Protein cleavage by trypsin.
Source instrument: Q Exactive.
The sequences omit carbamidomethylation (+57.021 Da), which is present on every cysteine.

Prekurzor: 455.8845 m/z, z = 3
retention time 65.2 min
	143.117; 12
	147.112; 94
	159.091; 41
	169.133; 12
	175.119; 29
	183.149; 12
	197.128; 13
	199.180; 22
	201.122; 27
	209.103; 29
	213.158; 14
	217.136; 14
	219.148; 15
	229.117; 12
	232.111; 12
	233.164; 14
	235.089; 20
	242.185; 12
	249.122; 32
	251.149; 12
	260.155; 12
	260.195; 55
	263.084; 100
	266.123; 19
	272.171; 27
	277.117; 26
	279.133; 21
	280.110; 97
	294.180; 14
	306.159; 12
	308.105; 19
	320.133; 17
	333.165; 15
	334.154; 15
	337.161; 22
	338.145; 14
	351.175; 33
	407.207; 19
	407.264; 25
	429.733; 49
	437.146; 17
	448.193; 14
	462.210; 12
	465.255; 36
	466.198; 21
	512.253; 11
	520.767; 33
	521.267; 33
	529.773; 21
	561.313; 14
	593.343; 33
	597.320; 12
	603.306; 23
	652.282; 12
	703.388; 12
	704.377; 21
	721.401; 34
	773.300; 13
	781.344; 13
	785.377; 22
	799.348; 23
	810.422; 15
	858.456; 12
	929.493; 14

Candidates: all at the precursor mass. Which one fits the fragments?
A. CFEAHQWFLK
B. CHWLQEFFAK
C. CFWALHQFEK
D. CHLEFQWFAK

Option A. How many b and y ions match? 14 for A, 2 for B, 4 for C and 2 for D.

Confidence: very strong, 99%
Ion assignments:
y1+ 147.112
immonium W 159.091
internal AH 209.103
y2-H2O+ 242.185
internal FE-CO 249.122
y2+ 260.195
internal HQ 266.123
internal FE 277.117
a2+ 280.110
internal WF-CO 306.159
b2+ 308.105
internal EAH-H2O 320.133
internal WF 334.154
internal AHQ 337.161
internal EAH 338.145
y3+ 407.264
y6++ 429.733
b3+ 437.146
internal QWF 462.210
y7++ 465.255
y8-H2O++ 520.767
y8-H2O++ iso1 521.267
y8++ 529.773
y4+ 593.343
y9++ 603.306
y5-NH3+ 704.377
y5+ 721.401
b6+ 773.300
y6+ 858.456
y7+ 929.493